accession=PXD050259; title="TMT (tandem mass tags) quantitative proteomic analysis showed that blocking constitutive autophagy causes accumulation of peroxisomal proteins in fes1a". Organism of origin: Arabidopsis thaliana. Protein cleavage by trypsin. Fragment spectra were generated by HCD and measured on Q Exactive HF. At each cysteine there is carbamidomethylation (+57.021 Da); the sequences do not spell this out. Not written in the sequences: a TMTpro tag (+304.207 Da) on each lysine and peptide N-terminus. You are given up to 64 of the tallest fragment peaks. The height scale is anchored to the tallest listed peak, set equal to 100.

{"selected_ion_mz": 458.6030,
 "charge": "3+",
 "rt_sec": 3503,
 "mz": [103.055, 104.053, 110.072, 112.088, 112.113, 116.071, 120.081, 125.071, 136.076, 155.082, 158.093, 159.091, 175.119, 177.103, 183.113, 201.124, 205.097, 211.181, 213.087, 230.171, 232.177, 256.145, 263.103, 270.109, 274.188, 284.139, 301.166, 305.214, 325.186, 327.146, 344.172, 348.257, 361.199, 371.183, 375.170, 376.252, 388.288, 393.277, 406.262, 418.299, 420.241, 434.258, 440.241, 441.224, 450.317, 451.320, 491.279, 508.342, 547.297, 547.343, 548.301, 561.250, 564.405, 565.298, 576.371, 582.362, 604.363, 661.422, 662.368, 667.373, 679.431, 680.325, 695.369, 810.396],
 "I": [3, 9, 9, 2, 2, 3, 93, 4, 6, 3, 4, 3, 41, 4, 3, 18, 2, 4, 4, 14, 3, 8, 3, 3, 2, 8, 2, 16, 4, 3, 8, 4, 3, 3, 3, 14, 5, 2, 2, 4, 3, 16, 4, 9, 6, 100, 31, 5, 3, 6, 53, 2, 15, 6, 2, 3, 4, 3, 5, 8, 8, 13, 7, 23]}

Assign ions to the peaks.
y1+ = 451.32, y2+ = 564.41, y3+ = 679.43, b1+ = 376.25, b2+ = 491.28, b3+ = 548.30, b4+ = 695.37, b5+ = 810.40, y3-H2O+ = 661.42, a1+ = 348.26, a4+ = 667.37, internal GF-CO = 177.10, internal GF = 205.10, internal FD = 263.10, immonium F = 120.08, whole tag = 305.21

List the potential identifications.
{"ADGFDLK": "firm"}

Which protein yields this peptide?
Glycine dehydrogenase (decarboxylating) 1, mitochondrial (GLDP1, Q94B78), residues 257 to 263; the same sequence is also encoded elsewhere (other genes: 6).

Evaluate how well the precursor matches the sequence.
We calculate m/z 458.6022, so the error is +1.8 ppm.

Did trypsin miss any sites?
The peptide contains none.